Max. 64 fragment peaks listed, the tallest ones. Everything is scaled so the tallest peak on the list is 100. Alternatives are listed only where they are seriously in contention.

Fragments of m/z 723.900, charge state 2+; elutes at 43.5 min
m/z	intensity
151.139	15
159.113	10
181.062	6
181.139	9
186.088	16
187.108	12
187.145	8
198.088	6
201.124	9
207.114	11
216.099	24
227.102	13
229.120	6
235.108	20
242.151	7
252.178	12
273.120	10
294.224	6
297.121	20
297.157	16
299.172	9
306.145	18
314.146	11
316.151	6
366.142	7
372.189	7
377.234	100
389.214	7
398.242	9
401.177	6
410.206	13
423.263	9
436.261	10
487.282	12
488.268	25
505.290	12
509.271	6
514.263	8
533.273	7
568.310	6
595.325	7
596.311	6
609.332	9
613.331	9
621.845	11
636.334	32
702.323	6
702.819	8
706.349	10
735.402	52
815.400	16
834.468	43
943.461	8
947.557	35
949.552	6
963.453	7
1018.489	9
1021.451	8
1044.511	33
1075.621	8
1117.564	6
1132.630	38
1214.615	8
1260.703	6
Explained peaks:
| m/z | ion |
|---|---|
| 151.14 | y1 |
| 377.23 | y3 |
| 505.29 | y4 |
| 636.33 | y5 |
| 735.40 | y6 |
| 834.47 | y7 |
| 947.56 | y8 |
| 1075.62 | y9 |
| 1132.63 | y10 |
| 1260.70 | y11 |
| 187.11 | b2 |
| 372.19 | b4 |
| 613.33 | b6 |
| 487.28 | y4-H2O |
| 488.27 | y4-NH3 |
| 621.85 | y11-H2O++ |
| 297.16 | b3-H2O |
| 595.33 | b6-H2O |
| 596.31 | b6-NH3 |
| 159.11 | a2 |
| 186.09 | int QG |
| 198.09 | int SQ-H2O |
| 216.10 | int SQ |
| 227.10 | int PE |
| 242.15 | int QL |
| 273.12 | int SQG |
| 299.17 | int GQL |
| 314.15 | int QGQ |
| 398.24 | int GQLV |
| 401.18 | int SQGQ |
Candidate peptides: {"VSQGQLVVMQPEK(+4.03)": "99%"}
Monoisotopic mass: 1445.7850 Da; Bond coverage: 10 of 12; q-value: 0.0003; From protein: Protein disulfide-isomerase A4 (PDIA4, P13667); Location: 350-362; Protein's organism: Homo sapiens; Observed mass: 1445.785 Da; Residues whose order the peaks leave open: V1-S2, P11-E12

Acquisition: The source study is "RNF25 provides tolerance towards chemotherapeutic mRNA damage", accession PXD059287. In terms of species, the sample is from Homo sapiens. Conditions of this sample: strain: HAP1; material: cells; dose: 5 µM; time: 4 hours; extract: diGly (ubiquitin remnant) peptide enrichment. The peptides result from digestion with trypsin. Acquisition details: instrument Q Exactive Plus, fragmentation HCD.